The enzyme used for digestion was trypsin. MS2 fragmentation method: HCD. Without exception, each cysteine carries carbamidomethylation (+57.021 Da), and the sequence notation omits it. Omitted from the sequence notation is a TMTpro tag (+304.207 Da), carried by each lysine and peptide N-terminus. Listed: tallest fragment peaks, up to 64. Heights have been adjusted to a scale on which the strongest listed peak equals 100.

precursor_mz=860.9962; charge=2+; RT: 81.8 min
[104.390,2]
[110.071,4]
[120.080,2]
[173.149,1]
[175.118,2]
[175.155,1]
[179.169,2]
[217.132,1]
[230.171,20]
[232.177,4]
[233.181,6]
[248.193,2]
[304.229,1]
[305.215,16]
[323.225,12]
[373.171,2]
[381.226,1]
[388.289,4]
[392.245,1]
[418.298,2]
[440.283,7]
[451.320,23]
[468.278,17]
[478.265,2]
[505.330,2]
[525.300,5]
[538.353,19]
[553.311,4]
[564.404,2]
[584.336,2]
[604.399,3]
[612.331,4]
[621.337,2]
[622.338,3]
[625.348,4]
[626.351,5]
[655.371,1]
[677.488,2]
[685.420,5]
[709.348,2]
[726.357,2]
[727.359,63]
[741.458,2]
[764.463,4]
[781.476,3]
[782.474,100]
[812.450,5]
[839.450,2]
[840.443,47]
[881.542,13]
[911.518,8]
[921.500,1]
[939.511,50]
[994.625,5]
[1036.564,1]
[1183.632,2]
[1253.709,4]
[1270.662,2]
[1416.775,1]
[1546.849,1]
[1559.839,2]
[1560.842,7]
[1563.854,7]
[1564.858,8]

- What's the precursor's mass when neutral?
  1719.978 Da [(m/z − 1.00728) × 2].

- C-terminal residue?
  K = lysine.

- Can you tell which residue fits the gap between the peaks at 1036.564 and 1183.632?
  The gap equals 147.068 and corresponds to phenylalanine (F), which has a residue mass of 147.068.

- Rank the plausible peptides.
  #1 YGSDIVPFSK	99%

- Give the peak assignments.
  - immonium F, 120.080
- tag ion, 305.215
- int(GSDI), 373.171
- a1+, 440.283
- y1+, 451.320
- b1+, 468.278
- b2+, 525.300
- y2+, 538.353
- a3+, 584.336
- b3+, 612.331
- y3+, 685.420
- b4-H2O+, 709.348
- b4+, 727.359
- y4-H2O+, 764.463
- y4+, 782.474
- a5+, 812.450
- b5+, 840.443
- y5+, 881.542
- a6+, 911.518
- b6-H2O+, 921.500
- b6+, 939.511
- y6+, 994.625
- b7+, 1036.564
- b8+, 1183.632
- y9+, 1253.709
- b9+, 1270.662

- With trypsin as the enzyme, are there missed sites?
  It has none.

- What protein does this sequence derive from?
  X-ray repair cross-complementing protein 5 (XRCC5, P13010, Homo sapiens), residues 316 to 325.

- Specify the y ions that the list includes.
  y1, y2, y3, y4, y5, y6 and y9.

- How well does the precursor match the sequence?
  The calculated value is m/z 860.9919, and the resulting error is +5.0 ppm.